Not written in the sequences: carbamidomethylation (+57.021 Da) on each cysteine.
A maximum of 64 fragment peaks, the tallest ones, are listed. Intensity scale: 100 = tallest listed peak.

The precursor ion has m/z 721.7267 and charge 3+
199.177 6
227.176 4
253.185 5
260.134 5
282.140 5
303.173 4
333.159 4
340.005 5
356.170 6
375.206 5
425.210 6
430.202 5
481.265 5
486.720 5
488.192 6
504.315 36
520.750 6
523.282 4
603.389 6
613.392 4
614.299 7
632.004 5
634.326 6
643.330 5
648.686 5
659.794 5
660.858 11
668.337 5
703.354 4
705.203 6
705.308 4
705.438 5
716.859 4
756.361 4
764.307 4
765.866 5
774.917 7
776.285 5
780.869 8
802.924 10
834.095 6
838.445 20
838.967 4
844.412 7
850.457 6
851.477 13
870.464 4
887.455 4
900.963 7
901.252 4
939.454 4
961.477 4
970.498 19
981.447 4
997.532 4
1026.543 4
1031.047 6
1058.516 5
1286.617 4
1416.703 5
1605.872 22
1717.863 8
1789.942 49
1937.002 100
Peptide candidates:
1) LLFNAGNIANHFFTVPFLK, probability 90%
Chemical formula: C106H155N25O24
Share of listed intensity explained: 44%
Backbone bonds with an ion: 7 of 18
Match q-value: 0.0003
Observed mass: 2162.158 Da
Residues the ladder does not order: G6-I8, A9-T14, P16-K19
Fragment matches: {"y4": 504.315, "y5": 603.389, "y11^2+": 660.858, "y14^2+": 802.924, "y15^2+": 838.445, "y16": 1789.942, "y17": 1937.002, "b2": 227.176, "b16-NH3^2+": 870.464, "a2": 199.177}

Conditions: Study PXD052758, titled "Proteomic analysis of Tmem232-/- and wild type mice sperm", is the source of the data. Sample species: Mus musculus. Experimental condition: material: sperm from caudal epididymis; time: 8 weeks old; multiplexed genotypes: Tmem232 knockout and wild type. Protease for the digest: trypsin. Instrument of acquisition: timsTOF Pro. The peak lists were processed by MaxQuant, which moves fragments of known charge to their 1+ m/z.